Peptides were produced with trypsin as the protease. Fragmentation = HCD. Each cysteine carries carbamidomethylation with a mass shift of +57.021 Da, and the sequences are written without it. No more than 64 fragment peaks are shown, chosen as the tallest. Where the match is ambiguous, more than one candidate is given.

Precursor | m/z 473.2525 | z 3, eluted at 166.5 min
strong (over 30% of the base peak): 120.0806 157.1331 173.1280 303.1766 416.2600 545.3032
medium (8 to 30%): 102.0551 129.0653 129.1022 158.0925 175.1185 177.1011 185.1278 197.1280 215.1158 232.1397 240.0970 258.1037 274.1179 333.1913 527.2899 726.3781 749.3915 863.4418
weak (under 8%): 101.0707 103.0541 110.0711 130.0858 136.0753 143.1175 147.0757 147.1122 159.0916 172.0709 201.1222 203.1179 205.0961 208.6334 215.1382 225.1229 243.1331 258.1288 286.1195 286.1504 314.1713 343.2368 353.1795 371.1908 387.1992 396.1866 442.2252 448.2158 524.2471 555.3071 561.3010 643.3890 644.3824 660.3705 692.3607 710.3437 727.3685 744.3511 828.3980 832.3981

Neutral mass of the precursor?
From (m/z − 1.00728) × 3 we get 1416.736 Da.

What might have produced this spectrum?
ALEQLNGFELAGR [99%]

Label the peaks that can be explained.
101.07 = Q immonium; 102.06 = E immonium; 120.08 = F immonium; 129.07 = int(AG); 157.13 = a2; 158.09 = y1-NH3; 172.07 = int(NG); 175.12 = y1; 177.10 = int(GF-CO); 185.13 = b2; 205.10 = int(GF); 208.63 = y4^2+; 215.12 = y2-NH3; 215.14 = int(LE-CO); 225.12 = int(LE-H2O); 232.14 = y2; 243.13 = int(LE); 286.15 = y3-NH3; 303.18 = y3; 314.17 = b3; 353.18 = int(LEQ-H2O); 371.19 = int(LEQ); 416.26 = y4; 442.23 = b4; 527.29 = y5-H2O; 545.30 = y5; 555.31 = b5; 726.38 = b7; 749.39 = y7; 863.44 = y8